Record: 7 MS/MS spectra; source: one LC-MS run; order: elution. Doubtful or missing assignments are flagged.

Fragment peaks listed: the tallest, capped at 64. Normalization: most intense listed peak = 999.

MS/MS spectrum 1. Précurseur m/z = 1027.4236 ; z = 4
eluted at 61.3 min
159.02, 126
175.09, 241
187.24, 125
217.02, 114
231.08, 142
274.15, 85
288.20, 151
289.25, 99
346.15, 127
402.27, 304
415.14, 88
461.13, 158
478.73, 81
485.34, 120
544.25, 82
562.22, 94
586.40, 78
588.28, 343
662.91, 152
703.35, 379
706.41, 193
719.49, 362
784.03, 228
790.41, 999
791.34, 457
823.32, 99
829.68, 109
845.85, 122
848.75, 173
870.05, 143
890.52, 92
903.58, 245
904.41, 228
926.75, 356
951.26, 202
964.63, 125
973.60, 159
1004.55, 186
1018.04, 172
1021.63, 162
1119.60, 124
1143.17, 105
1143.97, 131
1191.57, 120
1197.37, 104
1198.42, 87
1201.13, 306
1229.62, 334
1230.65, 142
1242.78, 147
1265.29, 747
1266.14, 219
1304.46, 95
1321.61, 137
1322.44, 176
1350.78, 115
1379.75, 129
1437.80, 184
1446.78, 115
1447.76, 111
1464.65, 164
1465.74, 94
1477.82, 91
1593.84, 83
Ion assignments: {"y1 +R": 175.09, "y2 +L": 288.20, "y3 +N": 402.27, "y4 +W": 588.28, "y5 +D": 703.35, "y6 +S": 790.41, "y7 +I": 903.58, "y8 +T": 1004.55, "y9 +D": 1119.60, "y12 +DDD": 1464.65, "y25^2+": 1477.82, "b12^2+": 662.91, "b13 +I": 1437.80, "b13^2+": 719.49, "b14^2+ +E": 784.03, "b15^2+ +E": 848.75, "b20^2+": 1143.17, "b22^2+ +DE": 1265.29, "b23^2+ +I": 1321.61, "b8-H2O": 890.52, "b21-H2O^2+": 1191.57, "immonium W": 159.02, "y6 M+1": 791.34, "y12 M+1": 1465.74}
Proposed sequence: SRTVAQQHDEDGIEEEDDDDDEIDDDDTISDWNLR at M+1 (75%)

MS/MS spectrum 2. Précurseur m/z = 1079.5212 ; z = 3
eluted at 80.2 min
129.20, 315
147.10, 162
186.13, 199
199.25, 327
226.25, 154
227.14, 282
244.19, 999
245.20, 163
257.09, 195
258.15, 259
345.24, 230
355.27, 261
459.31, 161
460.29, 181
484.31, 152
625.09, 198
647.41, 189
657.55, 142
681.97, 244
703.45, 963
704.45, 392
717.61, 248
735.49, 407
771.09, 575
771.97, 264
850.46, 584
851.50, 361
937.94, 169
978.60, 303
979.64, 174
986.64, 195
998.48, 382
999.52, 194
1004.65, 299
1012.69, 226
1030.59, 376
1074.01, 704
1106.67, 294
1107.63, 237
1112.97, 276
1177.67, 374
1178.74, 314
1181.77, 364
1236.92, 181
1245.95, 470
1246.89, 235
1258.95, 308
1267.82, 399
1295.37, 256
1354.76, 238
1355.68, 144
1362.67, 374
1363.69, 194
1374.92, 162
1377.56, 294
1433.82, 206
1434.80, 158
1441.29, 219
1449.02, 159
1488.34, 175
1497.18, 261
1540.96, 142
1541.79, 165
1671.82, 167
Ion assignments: {"y1 +K": 147.10, "y2 +P": 244.19, "y3 +T": 345.24, "y4 +N": 459.31, "y6 +PF": 703.45, "y7 +F": 850.46, "y8 +K": 978.60, "y9 +Q": 1106.67, "y10 +A": 1177.67, "y11^2+ +A": 625.09, "y12 +N": 1362.67, "y12^2+": 681.97, "y13 +A": 1433.82, "y13^2+": 717.61, "y20^2+": 1112.97, "y21^2+ +H": 1181.77, "y22^2+ +E": 1245.95, "y24^2+ +YV": 1377.56, "b3 +ILQ": 355.27, "b4 +E": 484.31, "b5 +Y": 647.41, "b13": 1541.79, "b16^2+ +MMA": 937.94, "b18^2+ +NA": 1030.59, "b22^2+": 1267.82, "y1-H2O": 129.20, "y2-H2O": 226.25, "b26-H2O^2+": 1488.34, "a2": 199.25, "b2 or y2-NH3": 227.14, "y6 M+1": 704.45, "y7 M+1": 851.50, "y8 M+1": 979.64, "y9 M+1": 1107.63, "y10 M+1": 1178.74, "y12 M+1": 1363.69, "y13 M+1": 1434.80}
Proposed sequence: ILQEYVEHQ[Deamidated]VDDAMMANAAQKFPFNTPK (45%); else ILQEYVEHQVDDAMMAN[Deamidated]AAQKFPFNTPK (20%); else ILQEYVEHQVDDAMMANAAQ[Deamidated]KFPFNTPK (5%)
The doubt is over which residue is modified.

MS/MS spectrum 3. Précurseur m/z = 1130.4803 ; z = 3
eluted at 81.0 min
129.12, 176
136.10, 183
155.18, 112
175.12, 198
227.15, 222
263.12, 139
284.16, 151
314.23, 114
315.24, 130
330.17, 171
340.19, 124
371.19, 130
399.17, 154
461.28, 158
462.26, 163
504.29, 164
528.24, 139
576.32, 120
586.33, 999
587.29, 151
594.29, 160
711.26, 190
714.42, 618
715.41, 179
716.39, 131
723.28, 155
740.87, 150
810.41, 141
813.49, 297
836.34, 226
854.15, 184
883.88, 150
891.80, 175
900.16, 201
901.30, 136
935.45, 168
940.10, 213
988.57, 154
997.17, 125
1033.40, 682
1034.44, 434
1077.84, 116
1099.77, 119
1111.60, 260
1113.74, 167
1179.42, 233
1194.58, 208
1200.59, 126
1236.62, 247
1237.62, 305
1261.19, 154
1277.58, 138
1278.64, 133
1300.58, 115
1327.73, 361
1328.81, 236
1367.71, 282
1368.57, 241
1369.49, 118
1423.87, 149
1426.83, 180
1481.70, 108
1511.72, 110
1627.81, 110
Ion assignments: none made
Proposed sequence: no peptide assigned

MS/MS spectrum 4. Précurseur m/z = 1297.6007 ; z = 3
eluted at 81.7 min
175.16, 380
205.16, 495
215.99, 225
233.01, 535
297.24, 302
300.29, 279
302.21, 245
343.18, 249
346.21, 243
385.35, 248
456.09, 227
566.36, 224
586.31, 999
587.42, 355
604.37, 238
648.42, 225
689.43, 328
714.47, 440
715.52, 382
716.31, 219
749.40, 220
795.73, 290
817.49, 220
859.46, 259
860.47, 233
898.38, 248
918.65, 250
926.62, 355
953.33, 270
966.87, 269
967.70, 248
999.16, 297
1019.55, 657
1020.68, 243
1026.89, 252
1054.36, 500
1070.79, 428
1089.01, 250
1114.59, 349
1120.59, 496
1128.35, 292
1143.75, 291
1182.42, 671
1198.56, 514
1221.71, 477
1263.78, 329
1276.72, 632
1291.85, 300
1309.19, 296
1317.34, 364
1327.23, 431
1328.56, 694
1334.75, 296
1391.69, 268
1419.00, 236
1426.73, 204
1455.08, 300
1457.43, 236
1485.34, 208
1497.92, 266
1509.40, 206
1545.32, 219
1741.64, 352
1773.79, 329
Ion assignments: {"y1 +R": 175.16, "y9": 1019.55, "y11 +AM": 1221.71, "y12 +L": 1334.75, "y13 +G": 1391.69, "y26^2+": 1317.34, "y34^3+": 1182.42, "y36^3+ +MI": 1263.78, "b2 +TM": 233.01, "b3 +I": 346.21, "b10": 1120.59, "b19^2+": 1026.89, "b23^3+": 795.73, "a2": 205.16, "y9 M+1": 1020.68}
Proposed sequence: TMIGEPMNFVHLTHIGSGEM[Oxidation]GAGDGLAMTGAVQEQMR at M+1 (60%); else TMIGEPM[Oxidation]NFVHLTHIGSGEMGAGDGLAMTGAVQEQMR at M+1 (25%)
The doubt is over which residue is modified.

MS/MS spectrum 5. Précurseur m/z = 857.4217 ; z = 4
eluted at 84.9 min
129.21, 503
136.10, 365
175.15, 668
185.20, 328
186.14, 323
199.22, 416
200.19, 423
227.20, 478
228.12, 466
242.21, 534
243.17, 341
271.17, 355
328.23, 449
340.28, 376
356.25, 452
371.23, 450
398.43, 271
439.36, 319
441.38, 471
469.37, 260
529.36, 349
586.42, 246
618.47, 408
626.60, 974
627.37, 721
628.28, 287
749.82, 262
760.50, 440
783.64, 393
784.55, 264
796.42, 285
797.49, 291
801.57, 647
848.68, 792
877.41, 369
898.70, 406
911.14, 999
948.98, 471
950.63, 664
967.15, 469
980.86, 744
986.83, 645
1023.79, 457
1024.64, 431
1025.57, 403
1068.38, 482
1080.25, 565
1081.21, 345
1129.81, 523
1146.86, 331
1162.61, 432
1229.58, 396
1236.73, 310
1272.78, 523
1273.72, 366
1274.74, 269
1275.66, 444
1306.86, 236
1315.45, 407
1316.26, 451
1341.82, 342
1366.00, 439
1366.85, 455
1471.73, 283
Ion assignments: {"y1 +R": 175.15, "y17^2+": 1023.79, "y22^3+": 848.68, "y24^2+ +TS": 1366.00, "y25^3+ +L": 948.98, "b2 +AG": 129.21, "b5 +GLG": 356.25, "b6 +I": 469.37, "b9 +NLT": 797.49, "y23-H2O^2+": 1306.86, "y10 or y21^2+": 1236.73, "immonium Y": 136.10}
Proposed sequence: AGGLGINLTSANVVILHDIDCNPYNDKQ[+0.9840]AEDR (30%); else AGGLGINLTSANVVILHDIDCNPYN[+0.9840]DKQAEDR (25%); else AGGLGINLTSANVVILHDIDCN[+0.9840]PYNDKQAEDR (15%); else AGGLGINLTSAN[+0.9840]VVILHDIDCNPYNDKQAEDR (5%)
The doubt is over which residue is modified.

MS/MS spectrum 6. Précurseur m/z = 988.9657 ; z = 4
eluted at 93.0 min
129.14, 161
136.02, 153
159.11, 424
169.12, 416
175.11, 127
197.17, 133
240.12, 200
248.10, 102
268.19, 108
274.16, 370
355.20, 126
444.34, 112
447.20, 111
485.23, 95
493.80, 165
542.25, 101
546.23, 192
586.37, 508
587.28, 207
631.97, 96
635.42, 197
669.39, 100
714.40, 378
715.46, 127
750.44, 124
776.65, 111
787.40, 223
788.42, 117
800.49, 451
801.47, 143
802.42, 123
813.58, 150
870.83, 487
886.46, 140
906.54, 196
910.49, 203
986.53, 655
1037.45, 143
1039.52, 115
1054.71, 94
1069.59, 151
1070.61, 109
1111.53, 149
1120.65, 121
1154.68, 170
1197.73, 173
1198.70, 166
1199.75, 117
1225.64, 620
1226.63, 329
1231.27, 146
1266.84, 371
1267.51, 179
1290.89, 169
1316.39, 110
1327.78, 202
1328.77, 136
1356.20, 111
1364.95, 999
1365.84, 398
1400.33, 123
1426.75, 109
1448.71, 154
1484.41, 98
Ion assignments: none made
Proposed sequence: unidentified

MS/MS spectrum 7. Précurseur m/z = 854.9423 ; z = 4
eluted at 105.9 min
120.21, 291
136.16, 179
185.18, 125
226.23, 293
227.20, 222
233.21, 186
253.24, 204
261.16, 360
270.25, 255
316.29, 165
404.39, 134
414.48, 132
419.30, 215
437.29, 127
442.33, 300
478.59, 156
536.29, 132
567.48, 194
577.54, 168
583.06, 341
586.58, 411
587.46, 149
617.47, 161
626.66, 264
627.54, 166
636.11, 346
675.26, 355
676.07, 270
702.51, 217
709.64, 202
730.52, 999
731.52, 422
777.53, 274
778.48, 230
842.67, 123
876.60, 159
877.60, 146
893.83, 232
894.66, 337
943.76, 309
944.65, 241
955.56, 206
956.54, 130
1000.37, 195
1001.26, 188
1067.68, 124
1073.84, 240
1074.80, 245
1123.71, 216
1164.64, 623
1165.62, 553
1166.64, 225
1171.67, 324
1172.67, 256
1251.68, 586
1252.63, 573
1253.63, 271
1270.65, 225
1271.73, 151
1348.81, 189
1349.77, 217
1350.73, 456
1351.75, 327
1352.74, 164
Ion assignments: {"y3 +KEK": 404.39, "y5 +NV": 617.47, "y9": 1067.68, "y10 +P": 1164.64, "y10^2+": 583.06, "y11 +S": 1251.68, "y11^2+": 626.66, "y12 +V": 1350.73, "y15^2+ +FSV": 842.67, "y17^2+ +VC": 943.76, "y18^2+ +L": 1000.37, "y19^2+ +F": 1073.84, "b2 +LR": 270.25, "b5 +PLS": 567.48, "b6 +Y": 730.52, "b7^2+ +P": 414.48, "y21-H2O^2+": 1171.67, "b2-NH3": 253.24, "b19-H2O^2+": 1074.80, "a6": 702.51, "immonium F": 120.21, "immonium Y": 136.16, "b6 M+1": 731.52, "y10 M+1": 1165.62, "y11 M+1": 1252.63, "y12 M+1": 1351.75}
Proposed sequence: LRPLSYPQ[+0.9840]TDVFLVCFSVVSPSSFENVKEK (20%); else LRPLSYPQTDVFLVCFSVVSPSSFEN[+0.9840]VKEK (5%)
The doubt is over which residue is modified.

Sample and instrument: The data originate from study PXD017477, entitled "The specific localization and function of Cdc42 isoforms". Sample from Homo sapiens. Experimental condition: strain: HEK; material: cell lysate; extract: GFP-Trap immunoprecipitation, on-bead trypsin/LysC digest; time: 2 days after transfection. Peptides were generated by digestion with trypsin. For these measurements the instrument was Orbitrap Fusion and fragmentation was done by HCD. Fragments were measured at unit resolution, so match them within 0.5 m/z.